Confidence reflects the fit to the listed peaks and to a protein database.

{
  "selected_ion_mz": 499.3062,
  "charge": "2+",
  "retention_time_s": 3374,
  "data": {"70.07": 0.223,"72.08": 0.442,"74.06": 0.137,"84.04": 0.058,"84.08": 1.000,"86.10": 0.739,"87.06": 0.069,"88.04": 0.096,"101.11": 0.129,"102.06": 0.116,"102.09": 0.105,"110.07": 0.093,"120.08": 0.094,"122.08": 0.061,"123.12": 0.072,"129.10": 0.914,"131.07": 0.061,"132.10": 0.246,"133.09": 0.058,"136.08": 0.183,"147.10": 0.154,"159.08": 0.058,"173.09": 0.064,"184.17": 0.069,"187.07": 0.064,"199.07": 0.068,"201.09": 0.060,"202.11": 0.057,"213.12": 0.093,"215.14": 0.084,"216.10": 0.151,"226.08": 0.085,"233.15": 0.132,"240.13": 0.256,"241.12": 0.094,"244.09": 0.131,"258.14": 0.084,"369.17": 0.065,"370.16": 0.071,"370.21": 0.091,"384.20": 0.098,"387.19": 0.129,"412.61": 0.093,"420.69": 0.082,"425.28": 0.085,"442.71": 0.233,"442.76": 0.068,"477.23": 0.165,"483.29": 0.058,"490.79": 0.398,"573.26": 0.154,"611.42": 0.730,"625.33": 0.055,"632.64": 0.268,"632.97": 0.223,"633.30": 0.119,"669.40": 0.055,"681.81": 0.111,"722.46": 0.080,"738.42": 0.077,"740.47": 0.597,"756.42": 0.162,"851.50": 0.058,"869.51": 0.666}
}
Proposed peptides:
  KEEPIRLL, 99%
Mods: none
Formula: C45H80N12O13
Monoisotopic mass: 996.5968 Da
Error: +1.1 ppm
Observed mass: 996.598 Da
Order not shown by the fragments: P4-L7
Ions assigned:
ion	m/z
y1 +L	132.10
y5	611.42
y6 +E	740.47
y7 +E	869.51
b2 +KE	258.14
b3 +E	387.19
y6-H2O	722.46
y7-H2O	851.50
b2-H2O	240.13
b2-NH3	241.12
b3-H2O	369.17
b3-NH3	370.16
a1	101.11
p-NH3²⁺	490.79
imm P	70.07
imm E-H2O	84.04
imm K-NH3	84.08
imm L/I	86.10
imm E	102.06
Another precursor seems to contribute: NESSVLHTL [z=2] - y2 233.15, b2 244.09, y3 370.21, y4 483.29, y6 669.40, y7 756.42

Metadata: Sample from Homo sapiens. HLA class I peptides immunopurified from 1x10^9 cells with W6/32 antibody, eluted with 1% TFA, 5 kDa filtered; Reprosil C18-Aqua capillary column, 180 min 7-40% acetonitrile gradient, Q Exactive Plus data-dependent MS/MS. Sample conditions: strain: HMy2.C1R transfected with HLA-B*40:02; material: B lymphoblastoid cells; extract: HLA class I-bound peptides (W6/32 immunoaffinity, acid elution). These peptides were analyzed without prior protease digestion. Fragmentation technique: HCD.